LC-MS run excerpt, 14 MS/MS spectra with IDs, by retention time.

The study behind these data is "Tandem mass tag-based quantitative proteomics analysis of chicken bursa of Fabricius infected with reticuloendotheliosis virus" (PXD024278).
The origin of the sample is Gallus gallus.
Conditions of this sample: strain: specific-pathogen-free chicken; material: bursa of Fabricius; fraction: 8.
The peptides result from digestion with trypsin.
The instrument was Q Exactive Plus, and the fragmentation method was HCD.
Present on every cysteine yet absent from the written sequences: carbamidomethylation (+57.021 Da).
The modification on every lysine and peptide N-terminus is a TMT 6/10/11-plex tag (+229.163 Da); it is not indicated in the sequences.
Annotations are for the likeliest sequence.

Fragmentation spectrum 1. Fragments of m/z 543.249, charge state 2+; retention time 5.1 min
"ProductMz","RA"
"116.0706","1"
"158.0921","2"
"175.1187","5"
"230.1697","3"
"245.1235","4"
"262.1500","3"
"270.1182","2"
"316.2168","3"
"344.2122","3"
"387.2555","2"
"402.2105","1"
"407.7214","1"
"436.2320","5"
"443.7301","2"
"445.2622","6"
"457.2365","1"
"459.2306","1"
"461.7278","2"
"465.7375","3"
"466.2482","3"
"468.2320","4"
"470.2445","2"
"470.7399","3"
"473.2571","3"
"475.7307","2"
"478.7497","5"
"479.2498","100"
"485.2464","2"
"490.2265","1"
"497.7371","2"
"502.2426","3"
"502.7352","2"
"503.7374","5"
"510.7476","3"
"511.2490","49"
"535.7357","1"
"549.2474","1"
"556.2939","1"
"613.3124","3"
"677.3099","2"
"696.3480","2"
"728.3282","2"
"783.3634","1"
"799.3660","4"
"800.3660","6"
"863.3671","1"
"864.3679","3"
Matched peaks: 511.25 = prec-CH4SO++, 445.26 = a2, 175.12 = y1, 245.12 = y2-NH3, 230.17 = whole tag, 473.26 = b2, 316.22 = a1, 613.31 = b4-CH4SO, 344.21 = b1, 262.15 = y2, 158.09 = y1-NH3, 677.31 = b4, 549.25 = y5-CH4SO, 402.21 = y4-CH4SO, 556.29 = b3-CH4SO
Top candidate: NEM[Oxidation]GM[Oxidation]SR
Estimated probability: 90%
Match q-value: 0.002 | Observed mass: 1084.483 Da

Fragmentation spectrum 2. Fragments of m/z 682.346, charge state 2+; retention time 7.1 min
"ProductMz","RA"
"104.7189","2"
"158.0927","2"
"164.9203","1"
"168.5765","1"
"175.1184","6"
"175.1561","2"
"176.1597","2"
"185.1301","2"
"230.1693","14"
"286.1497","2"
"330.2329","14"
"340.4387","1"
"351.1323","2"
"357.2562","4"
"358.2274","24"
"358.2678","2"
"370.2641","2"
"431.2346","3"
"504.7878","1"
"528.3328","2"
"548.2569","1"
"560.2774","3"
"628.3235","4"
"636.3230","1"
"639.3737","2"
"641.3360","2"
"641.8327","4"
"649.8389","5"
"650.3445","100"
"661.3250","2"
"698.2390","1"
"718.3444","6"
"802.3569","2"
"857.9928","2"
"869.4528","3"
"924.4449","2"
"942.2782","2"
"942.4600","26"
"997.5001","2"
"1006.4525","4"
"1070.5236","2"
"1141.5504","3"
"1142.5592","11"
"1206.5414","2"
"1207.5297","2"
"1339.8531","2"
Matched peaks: 650.34 = prec-CH4SO++, 942.46 = y8-CH4SO, 358.23 = b1, 230.17 = whole tag, 330.23 = a1, 175.12 = y1, 1006.45 = y8, 431.23 = y3, 869.45 = b6-CH4SO, 560.28 = y4, 286.15 = y2-NH3, 661.33 = y5, 158.09 = y1-NH3, 528.33 = a3
Top candidate: QPTM[Oxidation]TEQQR
Estimated probability: 99%
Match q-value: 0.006 | Observed mass: 1362.677 Da

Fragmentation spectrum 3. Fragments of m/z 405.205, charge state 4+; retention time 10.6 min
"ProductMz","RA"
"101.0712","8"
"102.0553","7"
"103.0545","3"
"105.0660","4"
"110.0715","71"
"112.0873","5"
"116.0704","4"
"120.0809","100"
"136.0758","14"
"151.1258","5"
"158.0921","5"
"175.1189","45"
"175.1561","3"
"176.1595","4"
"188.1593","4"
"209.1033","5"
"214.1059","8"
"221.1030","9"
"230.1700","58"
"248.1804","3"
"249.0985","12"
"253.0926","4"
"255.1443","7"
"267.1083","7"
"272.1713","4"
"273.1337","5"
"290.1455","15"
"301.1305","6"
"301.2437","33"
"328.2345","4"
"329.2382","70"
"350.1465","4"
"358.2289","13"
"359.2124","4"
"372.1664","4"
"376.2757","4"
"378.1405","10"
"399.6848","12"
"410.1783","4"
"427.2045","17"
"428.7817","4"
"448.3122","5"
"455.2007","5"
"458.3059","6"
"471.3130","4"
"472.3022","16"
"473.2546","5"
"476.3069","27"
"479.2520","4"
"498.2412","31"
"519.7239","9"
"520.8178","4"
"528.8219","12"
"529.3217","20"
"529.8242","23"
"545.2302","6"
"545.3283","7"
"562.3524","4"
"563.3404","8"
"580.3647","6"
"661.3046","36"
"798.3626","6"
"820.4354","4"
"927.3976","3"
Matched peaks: 120.08 = immonium F, 110.07 = immonium H, 329.24 = b1, 230.17 = whole tag, 175.12 = y1, 661.30 = y5, 301.24 = a1, 498.24 = y4, 476.31 = b2, 427.20 = y3, 290.15 = y2, 136.08 = immonium Y, 249.10 = int EH-H2O, 399.68 = y6++, 519.72 = y8-NH3++, 101.07 = immonium Q, 563.34 = b3, 214.11 = y3++, 102.06 = immonium E, 267.11 = int EH, 545.33 = b3-H2O, 301.13 = int HY, 798.36 = y6, 112.09 = immonium R-NH3, 158.09 = y1-NH3, 209.10 = int AH, 273.13 = int HY-CO, 448.31 = a2, 455.20 = y7-H2O++, 253.09 = int HD, 410.18 = y3-NH3, 479.25 = b6++, 372.17 = int HYA, 820.44 = b5, 927.40 = y7
Top candidate: VFSQEHYAHDR
Estimated probability: 99%
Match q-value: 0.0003 | Observed mass: 1616.791 Da

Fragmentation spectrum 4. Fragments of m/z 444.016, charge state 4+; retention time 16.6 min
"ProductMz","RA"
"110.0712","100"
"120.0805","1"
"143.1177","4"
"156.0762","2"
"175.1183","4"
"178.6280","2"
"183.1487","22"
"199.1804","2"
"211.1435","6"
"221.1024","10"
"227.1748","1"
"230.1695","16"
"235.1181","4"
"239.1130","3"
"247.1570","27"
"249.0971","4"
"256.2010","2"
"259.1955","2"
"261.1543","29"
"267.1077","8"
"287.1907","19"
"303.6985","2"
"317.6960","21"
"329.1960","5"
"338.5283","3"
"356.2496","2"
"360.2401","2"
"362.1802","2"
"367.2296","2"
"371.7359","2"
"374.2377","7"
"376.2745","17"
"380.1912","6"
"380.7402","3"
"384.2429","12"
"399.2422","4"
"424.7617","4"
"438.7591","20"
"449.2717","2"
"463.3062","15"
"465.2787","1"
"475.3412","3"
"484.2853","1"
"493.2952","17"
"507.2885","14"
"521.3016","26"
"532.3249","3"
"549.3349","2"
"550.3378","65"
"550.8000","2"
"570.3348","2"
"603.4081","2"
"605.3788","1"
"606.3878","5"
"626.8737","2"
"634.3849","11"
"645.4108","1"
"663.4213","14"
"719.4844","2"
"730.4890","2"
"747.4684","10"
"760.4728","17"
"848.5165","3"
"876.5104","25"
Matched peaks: 110.07 = immonium H, 550.34 = y3, 261.15 = b3++, 521.30 = b3, 876.51 = b6, 183.15 = int PL-CO, 317.70 = b4++, 438.76 = b6++, 287.19 = b1, 760.47 = y5, 376.27 = y1, 230.17 = whole tag, 463.31 = y2, 507.29 = b7++, 663.42 = y4, 384.24 = b2, 634.38 = b4, 747.47 = b5, 267.11 = int EH, 374.24 = b5++, 211.14 = int PL, 380.19 = int LEH, 606.39 = a4, 249.10 = int EH-H2O, 235.12 = int PH, 848.52 = a6, 380.74 = y5++, 239.11 = int EH-CO, 338.53 = b7+++, 532.32 = y3-H2O, 199.18 = int LL-CO, 362.18 = int LEH-H2O, 570.33 = y8++, 449.27 = y6++, 356.25 = a2, 371.74 = y5-H2O++, 626.87 = y9++, 259.20 = a1, 645.41 = y4-H2O, 227.17 = int LL
Top candidate: GPHLLEHPLSSK
Estimated probability: 99%
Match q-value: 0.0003 | Observed mass: 1772.035 Da

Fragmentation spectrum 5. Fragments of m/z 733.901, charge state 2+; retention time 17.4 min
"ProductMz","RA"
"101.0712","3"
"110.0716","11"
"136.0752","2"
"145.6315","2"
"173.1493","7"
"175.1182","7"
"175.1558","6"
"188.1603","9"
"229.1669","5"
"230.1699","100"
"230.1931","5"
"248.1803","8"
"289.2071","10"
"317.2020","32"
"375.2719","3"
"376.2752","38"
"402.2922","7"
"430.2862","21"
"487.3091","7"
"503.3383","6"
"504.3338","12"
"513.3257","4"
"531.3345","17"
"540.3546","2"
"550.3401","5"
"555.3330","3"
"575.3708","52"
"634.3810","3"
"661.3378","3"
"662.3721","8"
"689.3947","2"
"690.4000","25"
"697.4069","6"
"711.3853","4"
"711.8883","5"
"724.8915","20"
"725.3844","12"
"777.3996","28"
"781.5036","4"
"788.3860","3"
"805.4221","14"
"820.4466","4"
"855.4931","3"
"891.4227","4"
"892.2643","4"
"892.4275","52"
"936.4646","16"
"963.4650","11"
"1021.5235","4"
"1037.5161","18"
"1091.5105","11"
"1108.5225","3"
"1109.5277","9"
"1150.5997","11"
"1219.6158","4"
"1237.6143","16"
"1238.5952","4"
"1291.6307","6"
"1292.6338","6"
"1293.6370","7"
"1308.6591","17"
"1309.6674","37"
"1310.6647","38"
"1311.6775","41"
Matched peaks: 230.17 = whole tag, 892.43 = b6, 575.37 = y3, 376.28 = y1, 317.20 = b1, 777.40 = b5, 690.40 = y4, 430.29 = b2, 724.89 = prec-H2O++, 1037.52 = y7, 531.33 = b3, 936.46 = y6, 805.42 = y5, 504.33 = y2, 725.38 = prec-NH3++, 1150.60 = y8, 963.47 = b7, 289.21 = a1, 662.37 = b4, 402.29 = a2, 487.31 = y2-NH3, 503.34 = a3, 513.33 = b3-H2O, 634.38 = a4, 101.07 = immonium Q
Top candidate: SLTMDDAQK
Estimated probability: 99%
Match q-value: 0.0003 | Observed mass: 1465.787 Da

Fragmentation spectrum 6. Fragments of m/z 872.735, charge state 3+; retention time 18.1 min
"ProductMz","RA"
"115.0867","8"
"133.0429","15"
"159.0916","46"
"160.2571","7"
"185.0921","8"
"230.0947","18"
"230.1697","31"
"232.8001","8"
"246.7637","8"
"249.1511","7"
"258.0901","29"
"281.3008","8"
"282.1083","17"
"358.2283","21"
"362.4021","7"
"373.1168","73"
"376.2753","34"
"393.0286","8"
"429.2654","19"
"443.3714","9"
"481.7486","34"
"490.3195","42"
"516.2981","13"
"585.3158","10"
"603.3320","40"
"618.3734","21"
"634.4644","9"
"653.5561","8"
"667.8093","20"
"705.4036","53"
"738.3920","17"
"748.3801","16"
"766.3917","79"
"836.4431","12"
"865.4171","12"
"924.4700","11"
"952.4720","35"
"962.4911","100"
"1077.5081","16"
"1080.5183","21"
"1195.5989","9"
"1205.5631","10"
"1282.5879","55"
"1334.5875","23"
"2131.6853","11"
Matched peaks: 962.49 = y6, 766.39 = b5, 373.12 = int DPC, 1282.59 = b9, 705.40 = y4, 159.09 = immonium W, 490.32 = y2, 603.33 = b4, 952.47 = b6, 376.28 = y1, 481.75 = y6++, 230.17 = whole tag, 258.09 = int PC, 1334.59 = y9, 618.37 = y3, 1080.52 = b7, 358.23 = b1, 667.81 = y9++, 429.27 = b2, 230.09 = int PC-CO, 738.39 = a5, 1077.51 = y7, 748.38 = b5-H2O, 133.04 = immonium C(cam), 516.30 = b3, 924.47 = a6, 585.32 = b4-H2O
Top candidate: QASSYWQSDPCDPCSQNK
Estimated probability: 99%
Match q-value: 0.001 | Observed mass: 2615.183 Da

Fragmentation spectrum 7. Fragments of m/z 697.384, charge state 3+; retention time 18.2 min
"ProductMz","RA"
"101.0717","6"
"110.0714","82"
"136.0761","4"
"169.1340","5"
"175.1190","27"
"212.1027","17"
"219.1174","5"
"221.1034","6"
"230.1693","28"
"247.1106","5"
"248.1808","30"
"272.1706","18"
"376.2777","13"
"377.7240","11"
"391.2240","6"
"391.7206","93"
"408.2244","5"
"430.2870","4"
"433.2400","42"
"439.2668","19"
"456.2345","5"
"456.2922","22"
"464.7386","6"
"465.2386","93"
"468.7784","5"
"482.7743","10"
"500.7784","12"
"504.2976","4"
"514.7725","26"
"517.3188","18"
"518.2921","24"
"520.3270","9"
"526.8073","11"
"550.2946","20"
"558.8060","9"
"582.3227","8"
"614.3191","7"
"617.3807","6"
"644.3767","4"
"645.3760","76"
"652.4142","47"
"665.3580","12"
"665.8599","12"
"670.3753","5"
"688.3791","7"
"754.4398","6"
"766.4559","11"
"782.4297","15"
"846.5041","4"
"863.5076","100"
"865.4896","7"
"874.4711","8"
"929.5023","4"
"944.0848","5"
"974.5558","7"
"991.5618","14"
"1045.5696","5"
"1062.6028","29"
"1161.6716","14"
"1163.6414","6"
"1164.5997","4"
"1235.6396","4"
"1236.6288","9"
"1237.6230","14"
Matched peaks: 863.51 = y8, 465.24 = b6++, 391.72 = b5++, 110.07 = immonium H, 645.38 = b4, 652.41 = y6, 1062.60 = y10, 230.17 = whole tag, 175.12 = y1, 514.77 = b7++, 456.29 = y4, 550.29 = b8++, 439.27 = y4-NH3, 517.32 = b3, 212.10 = int PN, 782.43 = b5, 1161.67 = y11, 991.56 = y9, 766.46 = y7, 614.32 = b9++, 617.38 = a4, 101.07 = immonium Q, 754.44 = a5, 1163.64 = b9-CH4SO, 247.11 = int M[Oxidation]V, 219.12 = int M[Oxidation]V-CO, 456.23 = b6-H2O++, 1045.57 = y10-NH3, 408.22 = int PNPV
Top candidate: SSLQHM[Oxidation]VAQPNPVPALR
Estimated probability: 99%
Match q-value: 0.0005 | Observed mass: 2089.130 Da

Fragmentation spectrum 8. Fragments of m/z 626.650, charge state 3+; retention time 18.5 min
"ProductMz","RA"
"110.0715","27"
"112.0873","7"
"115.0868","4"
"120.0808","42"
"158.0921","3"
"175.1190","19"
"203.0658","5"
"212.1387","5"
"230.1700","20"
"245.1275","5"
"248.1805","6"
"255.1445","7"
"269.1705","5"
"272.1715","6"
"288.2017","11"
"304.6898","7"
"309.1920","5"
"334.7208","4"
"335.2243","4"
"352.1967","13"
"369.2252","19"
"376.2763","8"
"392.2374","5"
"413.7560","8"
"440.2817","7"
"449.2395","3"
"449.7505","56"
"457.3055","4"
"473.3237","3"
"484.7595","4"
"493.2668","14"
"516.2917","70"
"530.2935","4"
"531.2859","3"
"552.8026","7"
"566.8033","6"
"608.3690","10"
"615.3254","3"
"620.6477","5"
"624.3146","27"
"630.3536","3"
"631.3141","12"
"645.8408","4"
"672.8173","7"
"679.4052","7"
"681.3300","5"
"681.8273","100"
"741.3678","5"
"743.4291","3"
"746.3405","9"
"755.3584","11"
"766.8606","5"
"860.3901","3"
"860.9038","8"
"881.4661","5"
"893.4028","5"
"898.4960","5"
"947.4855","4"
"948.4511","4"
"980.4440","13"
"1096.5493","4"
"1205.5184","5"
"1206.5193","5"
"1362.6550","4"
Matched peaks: 681.83 = b11++, 516.29 = y4, 449.75 = b7++, 120.08 = immonium F, 624.31 = b10++, 230.17 = whole tag, 175.12 = y1, 369.23 = y3, 493.27 = b8++, 352.20 = y3-NH3, 980.44 = y8, 631.31 = y5, 755.36 = b12++, 608.37 = b4-NH3, 746.34 = y6, 440.28 = b2-NH3, 304.69 = b4-NH3++, 255.14 = y2-NH3, 679.41 = b5-NH3, 112.09 = immonium R-NH3, 672.82 = b11-H2O++, 566.80 = b9++, 272.17 = y2, 898.50 = b7, 392.24 = b6++, 881.47 = b7-NH3, 245.13 = int FP, 269.17 = b3-NH3++, 620.65 = prec-H2O+++, 893.40 = y7, 203.07 = int SD, 484.76 = b8-NH3++, 457.31 = b2, 1362.66 = b11, 158.09 = y1-NH3
Top candidate: ARPAASDSFDDFPPR
Estimated probability: 99%
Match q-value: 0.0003 | Observed mass: 1876.928 Da

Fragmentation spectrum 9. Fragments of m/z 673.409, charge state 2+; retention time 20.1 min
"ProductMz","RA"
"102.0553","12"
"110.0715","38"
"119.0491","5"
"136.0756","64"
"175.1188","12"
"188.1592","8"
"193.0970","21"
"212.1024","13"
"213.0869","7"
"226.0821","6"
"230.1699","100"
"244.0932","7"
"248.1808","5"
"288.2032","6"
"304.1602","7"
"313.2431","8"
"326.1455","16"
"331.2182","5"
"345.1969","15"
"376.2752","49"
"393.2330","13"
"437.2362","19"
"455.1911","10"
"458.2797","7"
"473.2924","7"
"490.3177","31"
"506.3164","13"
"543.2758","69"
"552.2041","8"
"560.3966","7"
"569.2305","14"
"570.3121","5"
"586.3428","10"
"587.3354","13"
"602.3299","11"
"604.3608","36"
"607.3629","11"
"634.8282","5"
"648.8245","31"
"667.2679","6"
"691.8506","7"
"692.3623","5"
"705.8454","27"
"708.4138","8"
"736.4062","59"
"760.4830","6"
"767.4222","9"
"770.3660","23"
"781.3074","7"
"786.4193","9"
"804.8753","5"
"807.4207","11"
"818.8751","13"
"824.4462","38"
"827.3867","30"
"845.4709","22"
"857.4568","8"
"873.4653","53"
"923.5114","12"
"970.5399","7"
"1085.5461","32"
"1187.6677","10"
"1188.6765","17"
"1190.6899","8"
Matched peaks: 230.17 = whole tag, 376.28 = y1, 345.20 = b1, 102.06 = immonium E, 586.34 = b3, 786.42 = b5, 857.46 = b6, 970.54 = b7, 560.40 = y3, 458.28 = b2, 760.48 = y5
Top candidate: DLQAEALK
Estimated probability: 90%
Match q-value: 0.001 | Observed mass: 1344.803 Da
Likely also present: YLTEHPDPNNENIVGYNNK [z=4] - 490.32 = y2, 506.32 = b2, 604.36 = y3, 607.36 = b3, 736.41 = b4, 767.42 = y4, 824.45 = y5, 873.47 = b5, 923.51 = y6, 1085.55 = b7

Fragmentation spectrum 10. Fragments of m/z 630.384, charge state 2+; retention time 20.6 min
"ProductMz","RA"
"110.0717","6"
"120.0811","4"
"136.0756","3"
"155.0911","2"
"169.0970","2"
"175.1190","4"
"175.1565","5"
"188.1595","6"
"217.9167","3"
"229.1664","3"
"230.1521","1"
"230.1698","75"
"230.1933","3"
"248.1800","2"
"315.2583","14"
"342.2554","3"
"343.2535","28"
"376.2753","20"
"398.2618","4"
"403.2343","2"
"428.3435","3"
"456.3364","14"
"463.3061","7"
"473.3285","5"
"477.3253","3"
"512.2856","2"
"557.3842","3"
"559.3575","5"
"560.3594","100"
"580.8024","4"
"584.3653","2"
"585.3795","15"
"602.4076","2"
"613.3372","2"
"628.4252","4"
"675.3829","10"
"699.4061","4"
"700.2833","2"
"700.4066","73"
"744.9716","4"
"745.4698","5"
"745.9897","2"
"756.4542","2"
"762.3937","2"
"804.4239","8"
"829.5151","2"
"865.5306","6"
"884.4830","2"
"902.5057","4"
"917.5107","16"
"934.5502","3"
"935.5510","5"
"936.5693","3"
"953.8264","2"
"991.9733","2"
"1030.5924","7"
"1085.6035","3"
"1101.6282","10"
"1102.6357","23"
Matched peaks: 560.36 = y3, 230.17 = whole tag, 700.41 = b4, 343.25 = b1, 376.28 = y1, 917.51 = y6, 585.38 = b3, 315.26 = a1, 456.34 = b2, 675.38 = y4, 804.42 = y5, 463.31 = y2, 428.34 = a2, 557.38 = a3, 884.48 = b6
Top candidate: LLEDPSK
Estimated probability: 99%
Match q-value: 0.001 | Observed mass: 1258.753 Da

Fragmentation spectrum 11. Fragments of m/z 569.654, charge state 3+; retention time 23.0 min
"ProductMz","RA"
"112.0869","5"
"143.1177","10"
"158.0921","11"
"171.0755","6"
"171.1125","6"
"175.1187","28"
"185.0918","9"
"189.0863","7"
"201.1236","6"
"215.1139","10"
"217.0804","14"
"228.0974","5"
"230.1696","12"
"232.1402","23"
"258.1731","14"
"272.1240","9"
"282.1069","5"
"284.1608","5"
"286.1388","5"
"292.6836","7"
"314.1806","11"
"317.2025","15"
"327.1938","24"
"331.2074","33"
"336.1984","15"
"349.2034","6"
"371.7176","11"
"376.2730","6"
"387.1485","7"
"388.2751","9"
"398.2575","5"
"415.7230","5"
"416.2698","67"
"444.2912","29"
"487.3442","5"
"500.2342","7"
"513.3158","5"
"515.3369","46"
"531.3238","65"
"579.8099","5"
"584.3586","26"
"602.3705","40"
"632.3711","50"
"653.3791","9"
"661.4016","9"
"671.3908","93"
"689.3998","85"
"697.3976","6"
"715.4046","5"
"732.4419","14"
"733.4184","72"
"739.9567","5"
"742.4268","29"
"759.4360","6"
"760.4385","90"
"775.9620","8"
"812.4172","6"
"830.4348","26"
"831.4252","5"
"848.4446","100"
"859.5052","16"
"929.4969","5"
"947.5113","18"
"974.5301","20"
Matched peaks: 848.44 = y8, 671.39 = b5-H2O, 760.44 = b6, 689.40 = b5, 733.42 = y7, 416.27 = b2, 531.32 = y5, 632.37 = y6, 515.34 = b3, 602.37 = b4, 331.21 = y3, 444.29 = y4, 742.43 = b6-H2O, 175.12 = y1, 830.43 = y8-H2O, 584.36 = b4-H2O, 232.14 = y2, 974.53 = b8, 947.51 = y9, 859.51 = b7, 317.20 = b1, 217.08 = int DT, 732.44 = a6, 230.17 = whole tag, 158.09 = y1-NH3, 314.18 = y3-NH3, 215.11 = y2-NH3, 143.12 = int AV-CO, 388.28 = a2, 661.40 = a5, 189.09 = int TS, 171.08 = int TS-H2O, 201.12 = int SL, 171.11 = int AV, 112.09 = immonium R-NH3, 831.43 = y8-NH3, 487.34 = a3, 513.32 = y5-H2O, 929.50 = y9-H2O, 398.26 = b2-H2O, 415.72 = y8-H2O++, 715.40 = y7-H2O, 286.14 = int AVD
Top candidate: SVVSSAVDTTSLVGR
Estimated probability: 99%
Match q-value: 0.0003 | Observed mass: 1705.940 Da

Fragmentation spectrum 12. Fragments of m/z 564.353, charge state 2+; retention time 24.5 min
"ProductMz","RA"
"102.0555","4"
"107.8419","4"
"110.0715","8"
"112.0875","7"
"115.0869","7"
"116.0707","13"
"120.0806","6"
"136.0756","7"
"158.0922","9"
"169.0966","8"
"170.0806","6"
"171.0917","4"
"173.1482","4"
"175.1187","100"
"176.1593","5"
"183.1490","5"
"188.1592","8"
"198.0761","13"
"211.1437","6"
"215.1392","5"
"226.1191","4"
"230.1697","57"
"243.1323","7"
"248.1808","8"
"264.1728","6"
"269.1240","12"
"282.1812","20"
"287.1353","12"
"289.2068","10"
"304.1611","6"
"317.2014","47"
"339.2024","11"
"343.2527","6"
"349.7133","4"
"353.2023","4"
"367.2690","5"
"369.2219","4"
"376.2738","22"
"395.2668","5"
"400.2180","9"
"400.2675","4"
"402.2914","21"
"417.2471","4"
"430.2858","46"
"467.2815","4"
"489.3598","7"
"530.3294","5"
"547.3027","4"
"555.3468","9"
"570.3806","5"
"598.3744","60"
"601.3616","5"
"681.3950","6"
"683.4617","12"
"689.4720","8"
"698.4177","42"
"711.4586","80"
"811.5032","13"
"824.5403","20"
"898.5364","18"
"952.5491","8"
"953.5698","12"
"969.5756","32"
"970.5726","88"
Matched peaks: 175.12 = y1, 711.46 = b5, 598.37 = b4, 230.17 = whole tag, 317.20 = b1, 430.29 = b2, 698.42 = y6, 402.29 = a2, 824.54 = b6, 282.18 = int LPA, 811.50 = y7, 287.14 = y2-NH3, 683.46 = a5, 289.21 = a1, 555.35 = prec-H2O++, 400.22 = y3-NH3, 158.09 = y1-NH3, 169.10 = int PA, 112.09 = immonium R-NH3, 243.13 = int IE, 304.16 = y2, 211.14 = int LP, 681.40 = y6-NH3, 601.36 = y5, 183.15 = int LP-CO, 215.14 = int IE-CO, 395.27 = int LPAL, 570.38 = a4, 530.33 = y4, 102.06 = immonium E, 417.25 = y3, 349.71 = y6++
Top candidate: SLPALIER
Estimated probability: 99%
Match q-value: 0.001 | Observed mass: 1126.691 Da

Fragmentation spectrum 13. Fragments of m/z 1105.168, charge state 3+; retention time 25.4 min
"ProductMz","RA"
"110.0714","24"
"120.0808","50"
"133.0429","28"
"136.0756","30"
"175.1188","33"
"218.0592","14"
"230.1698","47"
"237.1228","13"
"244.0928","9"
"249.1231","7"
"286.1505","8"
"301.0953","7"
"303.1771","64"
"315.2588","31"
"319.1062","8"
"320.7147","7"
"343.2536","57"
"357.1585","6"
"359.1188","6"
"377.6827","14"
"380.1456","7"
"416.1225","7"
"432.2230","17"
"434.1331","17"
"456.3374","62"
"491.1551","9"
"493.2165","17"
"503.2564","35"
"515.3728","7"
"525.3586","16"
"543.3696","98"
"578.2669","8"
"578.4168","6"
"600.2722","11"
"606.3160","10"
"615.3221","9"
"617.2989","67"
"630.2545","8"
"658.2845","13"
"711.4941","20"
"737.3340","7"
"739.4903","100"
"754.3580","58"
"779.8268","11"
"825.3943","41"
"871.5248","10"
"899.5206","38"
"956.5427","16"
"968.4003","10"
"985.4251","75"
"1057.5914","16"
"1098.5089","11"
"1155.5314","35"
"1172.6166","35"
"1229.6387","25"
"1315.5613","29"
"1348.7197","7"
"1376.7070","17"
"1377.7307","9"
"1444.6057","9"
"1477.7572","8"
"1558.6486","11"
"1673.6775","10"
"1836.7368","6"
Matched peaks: 739.49 = b5, 543.37 = b3, 985.43 = y8, 617.30 = y5, 303.18 = y2, 456.34 = b2, 754.36 = y6, 343.25 = b1, 120.08 = immonium F, 230.17 = whole tag, 825.39 = y7, 899.52 = b6, 1172.62 = b9, 503.26 = y4, 1155.53 = y10, 175.12 = y1, 315.26 = a1, 136.08 = immonium Y, 1315.56 = y11, 133.04 = immonium C(cam), 1229.64 = b10, 110.07 = immonium H, 711.49 = a5, 493.22 = y8++, 1376.71 = b11, 432.22 = y3, 434.13 = int CGTD, 956.54 = b7, 525.36 = b3-H2O, 1057.59 = b8, 218.06 = int CG, 377.68 = y6++, 658.28 = y11++, 779.83 = y13++, 1558.65 = y13, 600.27 = y5-NH3, 1098.51 = y9, 871.52 = a6, 1673.68 = y14, 968.40 = y8-NH3, 1444.61 = y12, 244.09 = int NE, 578.27 = y10++, 286.15 = y2-NH3, 319.11 = int CGT, 630.25 = int PVCGTD, 1477.76 = b12, 515.37 = a3, 1348.72 = a11, 301.10 = int CGT-H2O, 249.12 = int FT, 380.15 = int TYD, 737.33 = y6-NH3, 359.12 = int DNE, 357.16 = int PVC, 1836.74 = y15
Top candidate: ILSPVCGTDGFTYDNECGICAHNAEQR
Estimated probability: 99%
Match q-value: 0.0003 | Observed mass: 3312.482 Da

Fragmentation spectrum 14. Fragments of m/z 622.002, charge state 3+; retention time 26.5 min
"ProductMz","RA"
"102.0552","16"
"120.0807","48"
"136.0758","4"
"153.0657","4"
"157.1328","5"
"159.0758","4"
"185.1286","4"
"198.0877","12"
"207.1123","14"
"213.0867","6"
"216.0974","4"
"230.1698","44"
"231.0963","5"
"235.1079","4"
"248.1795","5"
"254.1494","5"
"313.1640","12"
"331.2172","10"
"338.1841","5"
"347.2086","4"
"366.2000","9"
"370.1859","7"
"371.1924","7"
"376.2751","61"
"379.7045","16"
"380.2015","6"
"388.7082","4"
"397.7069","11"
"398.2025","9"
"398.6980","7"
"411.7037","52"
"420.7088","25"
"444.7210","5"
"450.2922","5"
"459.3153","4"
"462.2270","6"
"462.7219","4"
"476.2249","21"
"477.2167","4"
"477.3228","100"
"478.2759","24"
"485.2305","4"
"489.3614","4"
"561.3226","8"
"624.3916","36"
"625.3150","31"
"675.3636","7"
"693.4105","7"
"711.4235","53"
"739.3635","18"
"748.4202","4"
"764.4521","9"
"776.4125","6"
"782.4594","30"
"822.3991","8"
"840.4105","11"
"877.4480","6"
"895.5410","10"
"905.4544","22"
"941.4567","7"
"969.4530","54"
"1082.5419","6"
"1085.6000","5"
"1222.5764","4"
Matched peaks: 477.32 = y2, 376.28 = y1, 969.45 = b6, 711.42 = y4, 120.08 = immonium F, 230.17 = whole tag, 624.39 = y3, 625.32 = b3, 782.46 = y5, 905.45 = b6-CH4SO, 739.36 = b4, 102.06 = immonium E, 207.11 = int SF-CO, 198.09 = int NT-H2O, 840.41 = b5, 331.22 = b1, 895.54 = y6, 764.45 = y5-H2O, 561.32 = b3-CH4SO, 822.40 = b5-H2O, 693.41 = y4-H2O, 675.36 = b4-CH4SO, 941.46 = a6, 213.09 = int TE-H2O, 1082.54 = b7, 776.41 = b5-CH4SO, 157.13 = int LA-CO, 231.10 = int TE, 450.29 = a2, 347.21 = y4-H2O++, 159.08 = int AS, 216.10 = int NT, 235.11 = int SF, 459.32 = y2-H2O, 185.13 = int LA
Top candidate: TFM[Oxidation]NTELASFTK
Estimated probability: 99%
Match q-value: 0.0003 | Observed mass: 1862.984 Da